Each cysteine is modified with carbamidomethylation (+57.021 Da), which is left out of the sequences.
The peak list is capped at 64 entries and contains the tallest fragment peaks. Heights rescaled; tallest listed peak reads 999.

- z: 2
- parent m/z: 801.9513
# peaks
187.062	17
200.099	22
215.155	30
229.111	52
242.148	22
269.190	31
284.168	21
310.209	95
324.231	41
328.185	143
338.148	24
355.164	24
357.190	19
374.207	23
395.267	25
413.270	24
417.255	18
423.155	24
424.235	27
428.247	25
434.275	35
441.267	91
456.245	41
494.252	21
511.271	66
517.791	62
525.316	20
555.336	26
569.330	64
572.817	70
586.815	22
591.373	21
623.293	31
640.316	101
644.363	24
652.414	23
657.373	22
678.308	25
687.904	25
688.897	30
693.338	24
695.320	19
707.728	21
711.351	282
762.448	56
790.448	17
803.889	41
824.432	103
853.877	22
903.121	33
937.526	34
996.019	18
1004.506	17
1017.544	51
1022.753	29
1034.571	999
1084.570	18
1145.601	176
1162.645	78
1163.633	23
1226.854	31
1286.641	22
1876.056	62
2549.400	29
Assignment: IDVLQPLIAEHQAR - firm, 99%
Mods: none | Chemical formula: C71H119N21O21 | Theoretical neutral mass: 1601.8889 Da | From protein: Tryptophan--tRNA ligase, cytoplasmic (Wars1, P32921) | Species: Mus musculus | Order not fixed by the main ion series: I1-D2, Q12-R14
Fragment annotation:
internal LQ 242.148
b3 328.185
y3-NH3 357.190
y3 374.207
internal PLIA 395.267
b4 441.267
internal DVLQ 456.245
y4-NH3 494.252
y4 511.271
y9++ 517.791
b5 569.330
y10-H2O++ 572.817
y5-NH3 623.293
y5 640.316
y12++ 687.904
y6-H2O 693.338
y6 711.351
b7-NH3 762.448
y7 824.432
y8 937.526
y9-NH3 1017.544
y9 1034.571
y10-NH3 1145.601
y10 1162.645

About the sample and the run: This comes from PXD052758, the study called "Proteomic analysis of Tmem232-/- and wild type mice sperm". The sample was prepared from Mus musculus. Sample conditions: material: sperm from caudal epididymis; time: 8 weeks old; multiplexed genotypes: Tmem232 knockout and wild type. Digestion protease: trypsin. Mass spectrometer used: timsTOF Pro. Peaks come from MaxQuant's processed lists, in which most multiply charged fragments are given as 1+.